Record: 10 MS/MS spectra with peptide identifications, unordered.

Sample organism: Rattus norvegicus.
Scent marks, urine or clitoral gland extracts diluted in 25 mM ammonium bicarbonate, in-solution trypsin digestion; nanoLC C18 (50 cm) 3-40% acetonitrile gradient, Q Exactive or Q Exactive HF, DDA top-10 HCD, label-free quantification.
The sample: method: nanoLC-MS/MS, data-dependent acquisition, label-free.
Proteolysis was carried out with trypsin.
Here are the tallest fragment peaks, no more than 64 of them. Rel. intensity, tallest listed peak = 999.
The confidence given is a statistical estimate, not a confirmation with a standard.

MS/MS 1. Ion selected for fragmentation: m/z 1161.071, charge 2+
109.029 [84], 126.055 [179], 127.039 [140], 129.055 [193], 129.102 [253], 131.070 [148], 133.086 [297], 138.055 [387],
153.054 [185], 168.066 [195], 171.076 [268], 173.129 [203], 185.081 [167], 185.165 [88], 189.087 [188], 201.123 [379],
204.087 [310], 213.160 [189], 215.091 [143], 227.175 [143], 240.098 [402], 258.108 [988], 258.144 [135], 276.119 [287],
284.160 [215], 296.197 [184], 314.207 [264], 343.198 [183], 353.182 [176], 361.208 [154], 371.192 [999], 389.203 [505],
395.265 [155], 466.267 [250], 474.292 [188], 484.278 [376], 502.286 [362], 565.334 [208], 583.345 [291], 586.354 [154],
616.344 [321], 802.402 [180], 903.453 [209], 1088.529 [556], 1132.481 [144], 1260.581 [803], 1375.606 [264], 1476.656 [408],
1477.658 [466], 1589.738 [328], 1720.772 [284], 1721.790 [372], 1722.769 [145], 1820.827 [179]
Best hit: STSILVMLTDGDANTGESRPEK
Confidence in the match: 99%
Mods: none
Theoretical neutral mass: 2320.1217 Da
Cleavages seen: 13 of 21
Species: Rattus norvegicus
Observed mass: 2320.127 Da
Order not fixed by the main ion series: S1-T2, G11-D12, A13-N14, G16-E17, S18-K22
Explained peaks:
- 371.19: b4-18
- 258.11: b3-18
- 1260.58: y12
- 1088.53: y10
- 389.20: b4
- 1477.66: y14 isotope
- 1476.66: y14
- 201.12: internal-SI
- 484.28: b5-18
- 1721.79: y16 isotope
- 502.29: b5
- 1589.74: y15
- 616.34: y5
- 583.35: b6-18
- 276.12: b3
- 1720.77: y16
- 171.08: b2-18
- 314.21: internal-SIL
- 1375.61: y13
- 129.10: y1-18
- 903.45: y8
- 173.13: internal-SI-28
- 213.16: internal-LV
- 474.29: a5
- 189.09: b2
- 296.20: internal-SIL-18
- 802.40: y7
- 361.21: a4
- 227.18: internal-IL
- 258.14: y2-18
- 185.17: internal-LV-28

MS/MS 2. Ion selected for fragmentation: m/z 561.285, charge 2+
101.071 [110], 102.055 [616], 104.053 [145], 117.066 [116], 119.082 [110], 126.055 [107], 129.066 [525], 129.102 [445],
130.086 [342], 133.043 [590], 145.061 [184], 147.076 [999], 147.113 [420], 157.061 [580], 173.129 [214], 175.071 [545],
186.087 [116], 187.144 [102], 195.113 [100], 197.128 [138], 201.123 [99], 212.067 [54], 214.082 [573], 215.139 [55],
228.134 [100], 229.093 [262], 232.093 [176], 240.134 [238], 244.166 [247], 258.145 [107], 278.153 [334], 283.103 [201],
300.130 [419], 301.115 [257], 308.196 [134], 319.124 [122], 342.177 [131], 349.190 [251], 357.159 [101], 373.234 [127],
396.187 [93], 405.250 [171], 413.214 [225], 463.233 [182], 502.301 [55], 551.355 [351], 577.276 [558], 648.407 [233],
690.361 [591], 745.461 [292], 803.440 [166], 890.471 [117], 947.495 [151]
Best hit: SSGSLLNNAMK
Confidence in the match: 99%
Mods: none
Theoretical neutral mass: 1120.5547 Da
Cleavages seen: 9 of 10
Observed mass: 1120.555 Da
Order not fixed by the main ion series: none
Explained peaks:
- 147.08: a2
- 690.36: y6
- 157.06: b2-18
- 214.08: b3-18
- 577.28: y5
- 175.07: b2
- 129.10: y1-18
- 147.11: y1
- 300.13: internal-NNA
- 130.09: y1-17
- 278.15: y2
- 229.09: internal-NN
- 301.12: b4-18
- 349.19: y3
- 240.13: internal-GSL-18
- 413.21: internal-LNNA
- 173.13: internal-SL-28
- 145.06: internal-SG
- 463.23: y4
- 232.09: b3
- 803.44: y7
- 947.50: y9
- 104.05: Imm-M
- 342.18: internal-LNN
- 319.12: b4
- 890.47: y8
- 117.07: internal-SG-28
- 186.09: internal-NA
- 258.15: internal-GSL
- 228.13: internal-LN
- 201.12: internal-SL

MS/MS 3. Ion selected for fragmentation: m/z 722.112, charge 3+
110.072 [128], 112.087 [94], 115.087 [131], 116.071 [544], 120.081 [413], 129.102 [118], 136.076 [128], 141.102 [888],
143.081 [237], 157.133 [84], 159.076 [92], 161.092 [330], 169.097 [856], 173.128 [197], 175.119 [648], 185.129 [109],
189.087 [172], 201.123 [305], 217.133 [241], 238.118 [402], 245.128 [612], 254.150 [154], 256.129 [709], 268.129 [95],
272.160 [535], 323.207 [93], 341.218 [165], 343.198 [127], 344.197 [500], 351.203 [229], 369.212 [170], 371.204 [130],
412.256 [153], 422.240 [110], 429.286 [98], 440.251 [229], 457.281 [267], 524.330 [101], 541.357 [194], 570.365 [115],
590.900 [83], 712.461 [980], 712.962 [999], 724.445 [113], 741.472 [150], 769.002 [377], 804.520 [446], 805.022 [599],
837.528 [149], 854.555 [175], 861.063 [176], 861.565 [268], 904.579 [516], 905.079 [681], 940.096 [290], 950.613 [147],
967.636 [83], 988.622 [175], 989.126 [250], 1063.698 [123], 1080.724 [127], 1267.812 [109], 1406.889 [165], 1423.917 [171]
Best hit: STPASLALPFVLILTVPLRR
Confidence in the match: 99%
Mods: none
Theoretical neutral mass: 2163.3143 Da
Cleavages seen: 13 of 19
Observed mass: 2163.314 Da
Order not fixed by the main ion series: S1-T2, P9-V11, T15-V16, P17-R19
Explained peaks:
- 712.96: y12^2 isotope
- 712.46: y12^2
- 256.13: internal-PAS
- 905.08: y16^2 isotope
- 175.12: y1
- 805.02: y14^2 isotope
- 272.16: internal-ASL
- 904.58: y16^2
- 344.20: internal-PFV
- 804.52: y14^2
- 120.08: Imm-F
- 238.12: internal-PAS-18
- 769.00: y13^2
- 161.09: a2
- 940.10: y17^2
- 861.57: y15^2 isotope
- 457.28: internal-LPFV
- 989.13: y18^2 isotope
- 440.25: internal-PASLA
- 541.36: y4
- 861.06: y15^2
- 854.56: y7
- 988.62: y18^2
- 189.09: b2
- 1423.92: y12
- 369.21: internal-PASL
- 1406.89: y12-17
- 254.15: internal-ASL-18
- 741.47: y6
- 837.53: y7-17
- 950.61: y8-17
- 1080.72: y9
- 343.20: internal-ASLA
- 1063.70: y9-17
- 570.37: internal-PFVLI
- 724.45: y6-17
- 524.33: y4-17
- 268.13: b3-18
- 112.09: Imm-R-17
- 967.64: y8

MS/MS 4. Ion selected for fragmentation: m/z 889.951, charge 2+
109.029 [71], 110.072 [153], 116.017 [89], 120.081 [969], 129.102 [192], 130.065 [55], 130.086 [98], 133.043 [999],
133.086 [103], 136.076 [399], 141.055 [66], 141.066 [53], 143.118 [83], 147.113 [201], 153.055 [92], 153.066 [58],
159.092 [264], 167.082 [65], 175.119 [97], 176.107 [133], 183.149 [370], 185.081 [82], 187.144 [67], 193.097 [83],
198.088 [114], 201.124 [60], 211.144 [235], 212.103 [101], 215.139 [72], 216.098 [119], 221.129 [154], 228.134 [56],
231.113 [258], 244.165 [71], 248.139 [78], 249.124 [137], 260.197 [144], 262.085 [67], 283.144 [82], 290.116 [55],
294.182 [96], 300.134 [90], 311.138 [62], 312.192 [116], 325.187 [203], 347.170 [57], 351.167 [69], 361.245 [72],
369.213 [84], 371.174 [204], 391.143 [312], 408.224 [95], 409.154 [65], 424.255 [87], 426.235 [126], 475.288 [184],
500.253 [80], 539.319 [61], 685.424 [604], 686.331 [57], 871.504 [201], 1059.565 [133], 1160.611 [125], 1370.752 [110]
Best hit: FTC(+57.02)PLTGMWPINTLK
Confidence in the match: 99%
Mods: carbamidomethylation on C3
Theoretical neutral mass: 1777.8895 Da
Cleavages seen: 10 of 14
Species: Rattus norvegicus
Observed mass: 1777.887 Da
Order not fixed by the main ion series: F1-T2, P4-L5, G7-M8, P10-I11
Explained peaks:
- 133.04: Imm-C(cam)
- 120.08: Imm-F
- 685.42: y6
- 183.15: internal-PL-28
- 391.14: b3-18
- 159.09: Imm-W
- 231.11: b2-18
- 211.14: internal-PL
- 371.17: internal-C(+57.02)PL
- 325.19: internal-PIN
- 147.11: y1
- 871.50: y7
- 129.10: y1-18
- 475.29: y4
- 221.13: a2
- 260.20: y2
- 249.12: b2
- 1059.57: y9
- 426.24: internal-PINT
- 1160.61: y10
- 216.10: internal-NT
- 312.19: internal-PLT
- 198.09: internal-NT-18
- 1370.75: y12
- 130.09: y1-17
- 294.18: internal-PLT-18
- 369.21: internal-PLTG
- 500.25: internal-PLTGM
- 361.25: y3
- 215.14: internal-LT
- 187.14: internal-LT-28
- 262.09: internal-TC(+57.02)
- 409.15: b3
- 539.32: internal-PINTL
- 686.33: internal-PLTGMW
- 228.13: internal-IN
- 290.12: internal-TGM

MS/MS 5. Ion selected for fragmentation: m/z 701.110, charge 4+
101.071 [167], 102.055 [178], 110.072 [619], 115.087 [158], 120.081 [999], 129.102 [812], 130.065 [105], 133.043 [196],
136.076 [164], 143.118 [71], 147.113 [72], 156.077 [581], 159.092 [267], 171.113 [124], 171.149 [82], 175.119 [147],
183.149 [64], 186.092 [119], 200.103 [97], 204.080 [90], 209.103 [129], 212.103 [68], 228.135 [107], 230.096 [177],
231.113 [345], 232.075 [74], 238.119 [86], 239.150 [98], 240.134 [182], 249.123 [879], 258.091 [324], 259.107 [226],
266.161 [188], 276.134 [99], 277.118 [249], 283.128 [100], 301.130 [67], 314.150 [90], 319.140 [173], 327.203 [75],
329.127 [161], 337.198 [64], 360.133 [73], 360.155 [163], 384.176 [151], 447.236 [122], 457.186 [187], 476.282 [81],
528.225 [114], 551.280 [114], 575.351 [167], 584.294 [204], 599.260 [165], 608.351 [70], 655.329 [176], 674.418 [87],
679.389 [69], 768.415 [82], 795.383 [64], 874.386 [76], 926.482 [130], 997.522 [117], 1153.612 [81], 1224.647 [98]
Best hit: EFTPC(+57.02)AQAAFQKVVAGVASALAHKYH
Confidence in the match: 90%
Mods: carbamidomethylation on C5
Theoretical neutral mass: 2800.4119 Da
Cleavages seen: 11 of 25
Observed mass: 2800.411 Da
Order not fixed by the main ion series: E1-F2, T3-V14, G16-V17, S19-A20
Explained peaks:
- 120.08: Imm-F
- 249.12: a2
- 110.07: Imm-H
- 156.08: y1
- 258.09: internal-PC(+57.02)
- 277.12: b2
- 259.11: b2-18
- 584.29: y4
- 133.04: Imm-C(cam)
- 266.16: internal-HK
- 457.19: internal-PC(+57.02)AQ
- 102.06: a1
- 230.10: internal-PC(+57.02)-28
- 655.33: y5
- 319.14: y2
- 101.07: Imm-Q
- 599.26: internal-PC(+57.02)AQAA
- 136.08: Imm-Y
- 360.16: b3-18
- 329.13: internal-PC(+57.02)A
- 926.48: y8
- 209.10: internal-AH
- 171.11: internal-VA
- 447.24: y3
- 997.52: y9
- 528.23: internal-PC(+57.02)AQA
- 228.14: internal-VAG
- 276.13: internal-FQ
- 1224.65: y12
- 200.10: internal-AQ
- 204.08: internal-C(+57.02)A-28
- 768.42: y6
- 1153.61: y11
- 327.20: internal-VVAG
- 232.08: internal-C(+57.02)A
- 360.13: internal-C(+57.02)AQ
- 143.12: internal-VA-28
- 301.13: y2-18
- 337.20: internal-AHK

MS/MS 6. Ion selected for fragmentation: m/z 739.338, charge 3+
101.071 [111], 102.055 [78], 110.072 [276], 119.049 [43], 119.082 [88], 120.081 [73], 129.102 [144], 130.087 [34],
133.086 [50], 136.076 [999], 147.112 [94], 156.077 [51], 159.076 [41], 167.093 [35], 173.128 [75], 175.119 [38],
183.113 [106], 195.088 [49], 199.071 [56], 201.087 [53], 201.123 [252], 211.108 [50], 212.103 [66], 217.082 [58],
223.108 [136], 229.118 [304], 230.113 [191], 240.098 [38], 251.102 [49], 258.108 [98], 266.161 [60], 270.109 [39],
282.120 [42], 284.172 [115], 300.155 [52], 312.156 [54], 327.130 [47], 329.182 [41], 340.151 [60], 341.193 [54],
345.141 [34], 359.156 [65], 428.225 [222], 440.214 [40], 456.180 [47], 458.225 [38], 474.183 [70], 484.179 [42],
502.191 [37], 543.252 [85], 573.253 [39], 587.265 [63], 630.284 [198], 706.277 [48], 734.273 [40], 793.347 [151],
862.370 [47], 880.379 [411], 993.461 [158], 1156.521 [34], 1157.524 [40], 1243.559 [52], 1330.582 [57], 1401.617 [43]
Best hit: IDTQEVEASSYLSYSDSGHK
Confidence in the match: 99%
Mods: none
Theoretical neutral mass: 2214.9917 Da
Cleavages seen: 16 of 19
Observed mass: 2214.992 Da
Order not fixed by the main ion series: I1-D2, T3-Q4, V6-E7
Explained peaks:
- 136.08: Imm-Y
- 880.38: y8
- 229.12: b2
- 110.07: Imm-H
- 201.12: a2
- 428.23: y4
- 630.28: y6
- 230.11: internal-TQ
- 993.46: y9
- 793.35: y7
- 129.10: y1-18
- 223.11: internal-SY-28
- 284.17: y2
- 101.07: Imm-Q
- 258.11: internal-QE
- 147.11: y1
- 543.25: y5
- 102.06: Imm-E
- 474.18: internal-DTQE
- 212.10: internal-TQ-18
- 359.16: internal-TQE
- 587.27: b5
- 266.16: y2-18
- 217.08: internal-DT
- 1330.58: y12
- 199.07: internal-DT-18
- 312.16: b3-18
- 341.19: y3
- 201.09: internal-EA
- 1243.56: y11
- 300.16: internal-VEA
- 211.11: b2-18
- 251.10: internal-SY
- 195.09: internal-GH
- 862.37: y8-18
- 327.13: internal-DTQ-18
- 1401.62: y13
- 282.12: internal-SGH
- 159.08: internal-AS
- 440.21: b4-18
- 1157.52: y10 isotope
- 240.10: internal-QE-18
- 458.23: b4
- 167.09: internal-GH-28
- 1156.52: y10
- 130.09: y1-17
- 345.14: internal-DTQ

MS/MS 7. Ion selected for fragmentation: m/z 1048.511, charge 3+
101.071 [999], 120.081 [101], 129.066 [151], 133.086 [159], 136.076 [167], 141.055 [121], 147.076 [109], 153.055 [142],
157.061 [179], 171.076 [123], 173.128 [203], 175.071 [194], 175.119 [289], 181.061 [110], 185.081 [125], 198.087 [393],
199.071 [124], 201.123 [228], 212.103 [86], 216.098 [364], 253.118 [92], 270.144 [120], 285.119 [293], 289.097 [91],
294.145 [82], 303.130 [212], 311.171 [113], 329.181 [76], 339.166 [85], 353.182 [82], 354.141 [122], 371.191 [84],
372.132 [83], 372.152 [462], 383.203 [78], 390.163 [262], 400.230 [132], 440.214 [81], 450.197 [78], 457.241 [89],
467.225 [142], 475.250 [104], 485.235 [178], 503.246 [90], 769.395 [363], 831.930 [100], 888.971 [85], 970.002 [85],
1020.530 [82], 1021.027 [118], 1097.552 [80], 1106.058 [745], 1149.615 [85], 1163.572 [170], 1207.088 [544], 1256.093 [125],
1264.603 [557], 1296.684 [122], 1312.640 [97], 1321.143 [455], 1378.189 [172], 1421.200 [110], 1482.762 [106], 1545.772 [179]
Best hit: SSQSLLDSDGNTYLYWFLQRPGQSPQR
Confidence in the match: 99%
Mods: none
Theoretical neutral mass: 3142.5108 Da
Cleavages seen: 14 of 26
Species: Rattus norvegicus
Observed mass: 3142.511 Da
Order not fixed by the main ion series: G10-N11, Y13-L14, Y15-R20, P21-S24, P25-Q26
Explained peaks:
- 101.07: Imm-Q
- 1106.06: y18^2
- 1264.60: y21^2
- 1207.09: y20^2
- 372.15: b4-18
- 1321.14: y22^2
- 198.09: internal-SQ-18
- 216.10: internal-SQ
- 769.40: y7
- 285.12: b3-18
- 175.12: y1
- 390.16: b4
- 201.12: internal-SL
- 303.13: b3
- 173.13: internal-SL-28
- 175.07: b2
- 157.06: b2-18
- 485.24: b5-18
- 1163.57: y19^2
- 136.08: Imm-Y
- 467.23: internal-PGQSP
- 400.23: y3
- 1256.09: b22-18^2
- 1296.68: y11-17
- 1021.03: y16^2 isotope
- 311.17: internal-QSL-18
- 147.08: a2
- 1482.76: y12-17
- 475.25: a5
- 120.08: Imm-F
- 831.93: y13^2
- 1312.64: y22-17^2
- 503.25: b5
- 1149.62: y10-17
- 970.00: y15^2
- 1020.53: y16^2
- 1097.55: y18-17^2
- 383.20: y3-17
- 329.18: internal-QSL

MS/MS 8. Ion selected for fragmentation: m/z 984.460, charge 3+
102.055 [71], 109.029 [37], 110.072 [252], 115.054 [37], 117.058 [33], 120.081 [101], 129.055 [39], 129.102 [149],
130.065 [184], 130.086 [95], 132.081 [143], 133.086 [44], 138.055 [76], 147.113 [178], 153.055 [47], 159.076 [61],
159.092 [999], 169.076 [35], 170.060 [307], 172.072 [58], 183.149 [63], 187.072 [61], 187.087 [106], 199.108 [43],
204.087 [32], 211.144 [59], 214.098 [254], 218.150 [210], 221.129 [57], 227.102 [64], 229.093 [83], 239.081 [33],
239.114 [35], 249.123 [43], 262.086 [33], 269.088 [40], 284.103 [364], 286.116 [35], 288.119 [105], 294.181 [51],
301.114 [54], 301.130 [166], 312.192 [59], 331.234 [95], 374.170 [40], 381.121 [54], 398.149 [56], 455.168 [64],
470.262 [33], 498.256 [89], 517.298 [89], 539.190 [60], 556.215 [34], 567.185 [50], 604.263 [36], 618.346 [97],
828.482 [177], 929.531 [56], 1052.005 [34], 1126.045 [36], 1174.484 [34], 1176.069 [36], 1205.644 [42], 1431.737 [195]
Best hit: WNNGETFTC(+57.02)TATHPEFETPLTGEIAK
Confidence in the match: 90%
Mods: carbamidomethylation on C9
Theoretical neutral mass: 2950.3443 Da
Cleavages seen: 12 of 25
Observed mass: 2950.358 Da
Order not fixed by the main ion series: W1-N2, N3-E5, T6-F7, T8-H13, P14-E15, F16-E17, P19-L20, G22-E23
Explained peaks:
- 159.09: Imm-W
- 284.10: b2-17
- 110.07: Imm-H
- 218.15: y2
- 1431.74: y13
- 147.11: y1
- 828.48: y8
- 301.13: b2
- 129.10: y1-18
- 288.12: internal-GET
- 120.08: Imm-F
- 618.35: y6
- 331.23: y3
- 130.09: y1-17
- 517.30: y5
- 498.26: internal-PLTGE
- 229.09: internal-NN
- 102.06: Imm-E
- 455.17: b4-17
- 227.10: internal-PE
- 183.15: internal-PL-28
- 187.07: internal-GE
- 159.08: internal-TG
- 211.14: internal-PL
- 312.19: internal-TPL
- 172.07: internal-NG
- 221.13: internal-TF-28
- 929.53: y9
- 398.15: b3-17
- 301.11: internal-NGE
- 294.18: internal-TPL-18
- 199.11: internal-TP
- 249.12: internal-TF
- 1205.64: y11
- 374.17: internal-PEF
- 604.26: internal-PEFET
- 1176.07: y21^2
- 239.11: internal-TH
- 286.12: internal-NNG
- 1052.01: y19^2
- 262.09: internal-TC(+57.02)

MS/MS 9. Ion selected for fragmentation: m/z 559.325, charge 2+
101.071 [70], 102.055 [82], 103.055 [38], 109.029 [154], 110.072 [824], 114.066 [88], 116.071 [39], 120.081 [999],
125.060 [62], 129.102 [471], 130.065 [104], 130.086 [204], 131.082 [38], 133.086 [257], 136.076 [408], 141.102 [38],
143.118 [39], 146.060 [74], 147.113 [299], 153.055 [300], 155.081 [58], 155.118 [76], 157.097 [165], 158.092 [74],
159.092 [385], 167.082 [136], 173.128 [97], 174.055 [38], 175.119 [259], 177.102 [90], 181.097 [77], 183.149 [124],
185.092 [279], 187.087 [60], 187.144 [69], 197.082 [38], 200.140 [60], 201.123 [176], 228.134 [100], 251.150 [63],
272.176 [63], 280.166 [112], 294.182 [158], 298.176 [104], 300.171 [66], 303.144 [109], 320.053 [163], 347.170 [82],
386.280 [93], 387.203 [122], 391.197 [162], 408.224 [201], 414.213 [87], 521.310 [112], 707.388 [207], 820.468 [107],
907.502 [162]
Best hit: IPSIWINFK
Confidence in the match: 99%
Mods: none
Theoretical neutral mass: 1116.6332 Da
Cleavages seen: 7 of 8
Species: Rattus norvegicus
Observed mass: 1116.635 Da
Order not fixed by the main ion series: I1-P2
Explained peaks:
- 120.08: Imm-F
- 129.10: y1-18
- 159.09: Imm-W
- 147.11: y1
- 707.39: y5
- 130.09: y1-17
- 408.22: y3
- 907.50: y7
- 391.20: y3-17
- 294.18: y2
- 183.15: a2
- 387.20: internal-SIW
- 280.17: b3-18
- 521.31: y4
- 820.47: y6
- 298.18: b3
- 414.21: internal-WIN

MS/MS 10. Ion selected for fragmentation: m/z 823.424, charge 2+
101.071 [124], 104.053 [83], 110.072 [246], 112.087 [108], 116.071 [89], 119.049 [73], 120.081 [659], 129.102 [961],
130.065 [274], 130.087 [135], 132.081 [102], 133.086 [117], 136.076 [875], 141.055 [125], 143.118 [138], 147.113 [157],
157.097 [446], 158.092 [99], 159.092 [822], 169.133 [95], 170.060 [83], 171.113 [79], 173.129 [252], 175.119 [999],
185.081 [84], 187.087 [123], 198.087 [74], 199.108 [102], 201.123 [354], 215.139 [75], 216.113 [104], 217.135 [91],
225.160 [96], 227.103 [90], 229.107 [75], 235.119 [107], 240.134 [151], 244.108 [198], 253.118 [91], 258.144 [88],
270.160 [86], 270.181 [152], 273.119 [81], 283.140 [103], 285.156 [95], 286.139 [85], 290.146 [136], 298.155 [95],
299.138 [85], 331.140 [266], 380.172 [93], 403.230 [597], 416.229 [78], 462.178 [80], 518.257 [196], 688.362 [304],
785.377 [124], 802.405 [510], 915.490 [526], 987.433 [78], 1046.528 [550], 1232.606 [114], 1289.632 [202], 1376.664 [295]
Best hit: GVLSGWMLNGIDLDR
Confidence in the match: 99%
Mods: none
Theoretical neutral mass: 1644.8294 Da
Cleavages seen: 12 of 14
Observed mass: 1644.833 Da
Order not fixed by the main ion series: G1-V2, G10-I11
Explained peaks:
- 175.12: y1
- 129.10: a2
- 159.09: Imm-W
- 403.23: y3
- 1046.53: y9
- 915.49: y8
- 802.41: y7
- 157.10: b2
- 201.12: internal-LS
- 688.36: y6
- 1376.66: y12
- 331.14: internal-SGW
- 173.13: internal-LS-28
- 1289.63: y11
- 244.11: internal-GW
- 518.26: y4
- 270.18: b3
- 240.13: internal-LSG-18
- 143.12: internal-GI-28
- 290.15: y2
- 785.38: y7-17
- 1232.61: y10
- 112.09: Imm-R-17
- 216.11: internal-GW-28
- 158.09: y1-17
- 285.16: internal-LNG
- 258.14: internal-LSG
- 286.14: internal-GID
- 104.05: Imm-M
- 273.12: y2-17
- 462.18: internal-SGWM
- 171.11: internal-GI